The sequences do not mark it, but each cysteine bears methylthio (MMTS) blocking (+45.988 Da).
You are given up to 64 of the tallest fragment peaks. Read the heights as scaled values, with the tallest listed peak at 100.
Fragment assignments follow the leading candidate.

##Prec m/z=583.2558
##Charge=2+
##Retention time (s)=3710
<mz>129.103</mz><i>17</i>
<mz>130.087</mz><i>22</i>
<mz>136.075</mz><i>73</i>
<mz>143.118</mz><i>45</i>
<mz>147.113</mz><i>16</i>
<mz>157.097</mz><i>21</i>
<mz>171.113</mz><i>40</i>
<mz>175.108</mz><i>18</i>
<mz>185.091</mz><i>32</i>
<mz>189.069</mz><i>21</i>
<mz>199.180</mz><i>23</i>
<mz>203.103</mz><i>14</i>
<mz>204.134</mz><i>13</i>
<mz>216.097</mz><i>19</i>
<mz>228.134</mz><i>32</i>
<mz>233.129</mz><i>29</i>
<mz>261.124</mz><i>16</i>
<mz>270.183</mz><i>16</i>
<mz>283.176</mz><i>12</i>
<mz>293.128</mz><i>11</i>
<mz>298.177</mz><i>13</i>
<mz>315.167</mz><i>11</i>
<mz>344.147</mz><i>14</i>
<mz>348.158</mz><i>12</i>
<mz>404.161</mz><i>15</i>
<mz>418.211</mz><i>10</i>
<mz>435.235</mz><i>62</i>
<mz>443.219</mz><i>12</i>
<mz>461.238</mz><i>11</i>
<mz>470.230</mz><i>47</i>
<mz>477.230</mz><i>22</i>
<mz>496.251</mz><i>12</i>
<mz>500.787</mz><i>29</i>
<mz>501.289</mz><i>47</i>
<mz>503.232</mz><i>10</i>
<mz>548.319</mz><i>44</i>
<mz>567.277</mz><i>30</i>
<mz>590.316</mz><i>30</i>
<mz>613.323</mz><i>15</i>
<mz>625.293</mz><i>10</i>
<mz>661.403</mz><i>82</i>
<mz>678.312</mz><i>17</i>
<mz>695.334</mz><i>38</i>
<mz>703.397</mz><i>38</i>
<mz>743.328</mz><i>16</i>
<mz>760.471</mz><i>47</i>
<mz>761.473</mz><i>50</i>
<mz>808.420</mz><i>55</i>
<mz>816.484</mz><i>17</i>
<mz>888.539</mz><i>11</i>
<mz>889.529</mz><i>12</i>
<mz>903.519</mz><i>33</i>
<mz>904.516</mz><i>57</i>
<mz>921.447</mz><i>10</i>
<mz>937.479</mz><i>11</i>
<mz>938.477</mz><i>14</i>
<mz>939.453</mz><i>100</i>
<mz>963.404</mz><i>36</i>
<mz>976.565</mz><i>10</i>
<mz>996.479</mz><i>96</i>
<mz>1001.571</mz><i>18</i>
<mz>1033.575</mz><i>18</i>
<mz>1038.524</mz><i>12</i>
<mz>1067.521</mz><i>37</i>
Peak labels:
y1-18	129.103
y1-17	130.087
imm. Y	136.075
y1	147.113
a2	175.108
b2-18	185.091
b2	203.103
y6	743.328
y8	963.404
Candidate: TTGYSFVNCK
Certainty: 0.90
Formula: C50H76N12O16S2; Precursor error: +2.3 ppm; Cleavages seen: 3 of 9; Protein: Elongation factor Ts, mitochondrial (Tsfm, Q9QYU2); Order taken from the database: G3-Y4, S5-C9
Looks chimeric with: VAGMLQSFEGK [z=2] - b2 171.113, y2 204.134, b3 228.134, y5 567.277, y6 695.334, y7 808.420, y9 996.479, y10 1067.521

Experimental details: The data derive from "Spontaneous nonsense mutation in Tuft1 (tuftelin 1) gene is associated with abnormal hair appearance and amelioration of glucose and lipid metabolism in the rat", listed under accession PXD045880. Material from Rattus norvegicus was analysed. Sample details: strain: BXH6 recombinant inbred; material: liver; genotype: Tuft1 nonsense mutant. Proteins were proteolysed with trypsin. The mass spectrometer used was Orbitrap Exploris 480, with HCD as the fragmentation method.